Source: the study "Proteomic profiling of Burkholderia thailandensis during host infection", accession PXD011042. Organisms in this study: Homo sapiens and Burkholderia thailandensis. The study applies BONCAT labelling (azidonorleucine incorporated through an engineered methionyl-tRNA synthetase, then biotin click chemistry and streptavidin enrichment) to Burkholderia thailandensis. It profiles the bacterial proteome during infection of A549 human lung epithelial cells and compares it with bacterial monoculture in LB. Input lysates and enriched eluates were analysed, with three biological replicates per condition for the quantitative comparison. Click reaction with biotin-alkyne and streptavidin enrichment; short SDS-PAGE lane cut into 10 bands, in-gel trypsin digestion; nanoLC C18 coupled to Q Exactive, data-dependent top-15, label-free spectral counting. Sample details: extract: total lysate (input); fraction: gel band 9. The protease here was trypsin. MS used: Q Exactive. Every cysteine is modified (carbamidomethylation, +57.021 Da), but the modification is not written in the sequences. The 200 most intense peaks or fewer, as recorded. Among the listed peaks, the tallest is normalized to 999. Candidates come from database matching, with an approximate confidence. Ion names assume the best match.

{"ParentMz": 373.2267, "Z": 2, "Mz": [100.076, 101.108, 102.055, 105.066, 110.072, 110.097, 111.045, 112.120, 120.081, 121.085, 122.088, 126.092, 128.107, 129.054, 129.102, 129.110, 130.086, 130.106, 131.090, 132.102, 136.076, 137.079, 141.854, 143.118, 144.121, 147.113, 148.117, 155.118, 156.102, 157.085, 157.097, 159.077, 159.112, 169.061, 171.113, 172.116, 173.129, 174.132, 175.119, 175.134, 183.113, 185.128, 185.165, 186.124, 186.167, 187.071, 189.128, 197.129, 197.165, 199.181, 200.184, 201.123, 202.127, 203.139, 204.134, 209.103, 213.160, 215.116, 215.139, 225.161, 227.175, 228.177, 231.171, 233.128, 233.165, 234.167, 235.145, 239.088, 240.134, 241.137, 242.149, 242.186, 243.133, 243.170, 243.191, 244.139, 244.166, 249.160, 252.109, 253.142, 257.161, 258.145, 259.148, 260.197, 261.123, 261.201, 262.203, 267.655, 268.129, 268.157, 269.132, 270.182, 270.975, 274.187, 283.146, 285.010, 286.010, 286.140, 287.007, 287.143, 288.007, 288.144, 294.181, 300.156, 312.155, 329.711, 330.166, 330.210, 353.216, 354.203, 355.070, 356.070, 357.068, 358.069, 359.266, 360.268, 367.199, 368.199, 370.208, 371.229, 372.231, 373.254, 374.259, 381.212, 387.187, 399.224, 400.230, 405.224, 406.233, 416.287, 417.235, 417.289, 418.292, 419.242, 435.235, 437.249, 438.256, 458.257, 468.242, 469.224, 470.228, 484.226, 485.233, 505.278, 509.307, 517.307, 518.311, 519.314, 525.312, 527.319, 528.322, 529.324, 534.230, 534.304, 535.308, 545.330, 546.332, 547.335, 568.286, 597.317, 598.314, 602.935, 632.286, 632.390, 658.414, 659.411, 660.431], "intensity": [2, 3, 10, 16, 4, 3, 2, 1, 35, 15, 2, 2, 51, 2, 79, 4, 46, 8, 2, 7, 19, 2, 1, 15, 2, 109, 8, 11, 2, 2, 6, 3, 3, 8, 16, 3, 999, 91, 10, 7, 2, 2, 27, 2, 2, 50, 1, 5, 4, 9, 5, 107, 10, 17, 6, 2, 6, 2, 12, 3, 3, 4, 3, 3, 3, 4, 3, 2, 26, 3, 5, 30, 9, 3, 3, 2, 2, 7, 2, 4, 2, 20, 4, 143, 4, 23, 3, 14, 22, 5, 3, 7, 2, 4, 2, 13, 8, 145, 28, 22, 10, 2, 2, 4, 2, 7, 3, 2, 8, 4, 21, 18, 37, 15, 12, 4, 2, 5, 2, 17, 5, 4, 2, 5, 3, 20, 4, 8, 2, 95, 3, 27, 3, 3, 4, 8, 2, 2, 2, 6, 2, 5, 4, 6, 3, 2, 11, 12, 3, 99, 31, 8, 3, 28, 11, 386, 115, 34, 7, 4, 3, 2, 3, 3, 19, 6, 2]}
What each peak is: 147.113: y1 | 260.197: y2 | 359.266: y3 | 416.287: y4 | 545.330: y5 | 658.414: y6 | 329.711: y6++ | 201.123: b2 | 330.166: b3 | 387.187: b4 | 129.102: y1-H2O | 130.086: y1-NH3 | 242.186: y2-H2O | 243.170: y2-NH3 | 527.319: y5-H2O | 183.113: b2-H2O | 312.155: b3-H2O | 468.242: b5-H2O | 173.129: a2 | 157.097: internal GV | 159.077: internal EG-CO | 169.061: internal EG-H2O | 185.165: internal VL-CO | 187.071: internal EG | 213.160: internal VL | 215.139: internal IE-CO | 243.133: internal IE | 268.129: internal EGV-H2O | 270.182: internal GVL | 286.140: internal EGV | 300.156: internal IEG | 399.224: internal IEGV | 101.108: imm(K) | 102.055: imm(E) | 130.106: y1-H2O iso1 | 131.090: y1-NH3 iso1 | 148.117: y1 iso1 | 174.132: a2 iso1 | 175.134: a2 iso2 | 186.167: internal VL-CO iso1 | 202.127: b2 iso1 | 243.191: y2-H2O iso1 | 244.139: internal IE iso1 | 261.201: y2 iso1 | 262.203: y2 iso2 | 269.132: internal EGV-H2O iso1 | 287.143: internal EGV iso1 | 288.144: internal EGV iso2 | 330.210: y6++ iso1 | 360.268: y3 iso1 | 400.230: internal IEGV iso1 | 417.289: y4 iso1 | 418.292: y4 iso2 | 528.322: y5-H2O iso1 | 529.324: y5-H2O iso2 | 546.332: y5 iso1 | 547.335: y5 iso2
Top hit: SIEGVLK, 0.99
Modifications: none | Formula: C33H60N8O11 | Theoretical neutral mass: 744.4382 Da | Precursor error: +0.9 ppm | Explained intensity: 79% | Cleavages seen: 6 of 6 | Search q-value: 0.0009 | Observed mass: 744.439 Da | Order not fixed by the main ion series: none